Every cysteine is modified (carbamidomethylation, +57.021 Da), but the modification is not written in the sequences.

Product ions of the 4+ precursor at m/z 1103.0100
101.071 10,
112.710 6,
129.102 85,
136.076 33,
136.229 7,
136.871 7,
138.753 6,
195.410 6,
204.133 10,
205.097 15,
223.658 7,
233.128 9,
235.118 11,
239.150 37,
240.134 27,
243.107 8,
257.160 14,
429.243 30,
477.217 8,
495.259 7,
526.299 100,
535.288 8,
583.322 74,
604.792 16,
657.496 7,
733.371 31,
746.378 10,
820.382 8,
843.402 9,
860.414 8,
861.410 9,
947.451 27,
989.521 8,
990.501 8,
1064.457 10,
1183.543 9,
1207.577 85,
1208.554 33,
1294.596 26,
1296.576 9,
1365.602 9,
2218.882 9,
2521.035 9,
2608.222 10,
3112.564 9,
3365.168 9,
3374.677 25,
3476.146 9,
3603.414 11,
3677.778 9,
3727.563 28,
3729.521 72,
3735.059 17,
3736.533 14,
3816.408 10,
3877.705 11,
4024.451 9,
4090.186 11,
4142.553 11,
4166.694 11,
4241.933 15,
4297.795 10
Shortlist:
- KQPHGGQQKPSYGSGYQSHQGQQQSYNQSPYSNYGPPQGK via the M+1 peak [moderate, 80%]
Measured neutral mass: 4408.011 Da (M+1 peak)
Interpreted peaks:
204.133 y2
429.243 y4
526.299 y5
583.322 y6
746.378 y7
860.414 y8
947.451 y9
1207.577 y11
1294.596 y12
257.160 b2
733.371 b7
989.521 b9
495.259 b9²⁺
1183.543 b22²⁺
129.102 y1-H2O
843.402 y8-NH3
239.150 b2-H2O
240.134 b2-NH3
535.288 b10-NH3²⁺
235.118 internal-PH
243.107 internal-NQ
477.217 internal-PHGGQ
101.071 immonium Q
136.076 immonium Y
861.410 y8 M+1

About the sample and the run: Organism: Homo sapiens. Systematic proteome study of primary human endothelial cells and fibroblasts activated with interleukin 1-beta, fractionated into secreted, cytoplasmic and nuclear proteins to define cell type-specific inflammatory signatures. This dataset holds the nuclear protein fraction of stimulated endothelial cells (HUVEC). Conditions of this sample: strain: HUVEC (primary human umbilical vein endothelial cells); material: endothelial cells; treatment: interleukin 1-beta; extract: nuclear protein fraction; method: label-free DDA, Q Exactive. The digesting enzyme was trypsin. For these spectra the fragmentation method was HCD.